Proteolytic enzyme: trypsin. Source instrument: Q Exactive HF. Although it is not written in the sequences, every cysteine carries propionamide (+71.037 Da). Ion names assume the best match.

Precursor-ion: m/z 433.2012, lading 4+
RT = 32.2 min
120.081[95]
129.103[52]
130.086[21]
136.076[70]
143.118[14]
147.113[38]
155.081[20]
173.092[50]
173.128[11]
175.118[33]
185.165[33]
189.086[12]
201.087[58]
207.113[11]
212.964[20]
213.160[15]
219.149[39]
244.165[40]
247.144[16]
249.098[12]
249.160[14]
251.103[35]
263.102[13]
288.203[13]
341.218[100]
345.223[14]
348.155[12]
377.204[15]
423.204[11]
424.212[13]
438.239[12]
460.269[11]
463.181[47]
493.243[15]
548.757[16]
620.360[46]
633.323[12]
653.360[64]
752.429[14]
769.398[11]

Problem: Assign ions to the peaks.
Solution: 147.113 [y1 +K], 244.165 [y2 +P], 341.218 [y3 +P], 769.398 [y6 +YQH], 493.243 [y8^2+ +DT], 423.204 [y11^3+ +PGQ], 201.087 [b2 +AE], 348.155 [b3 +F], 463.181 [b4 +D], 129.103 [y1-H2O], 130.086 [y1-NH3], 460.269 [y4-H2O], 548.757 [y9-NH3^2+], 173.092 [a2], 155.081 [internal PG], 263.102 [internal FD], 120.081 [imm F], 136.076 [imm Y]

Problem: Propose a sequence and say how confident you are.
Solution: AEFDPGQDTYQHPPK
Chance of being right: 0.99
Next best: none

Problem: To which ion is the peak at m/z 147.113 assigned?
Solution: At m/z 147.113: y1, corresponding to the last residue (K), charge 1+.

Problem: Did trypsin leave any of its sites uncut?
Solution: No, none.

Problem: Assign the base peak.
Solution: That's y3 at m/z 341.218, in other words the last 3 residues (PPK), charge 1+.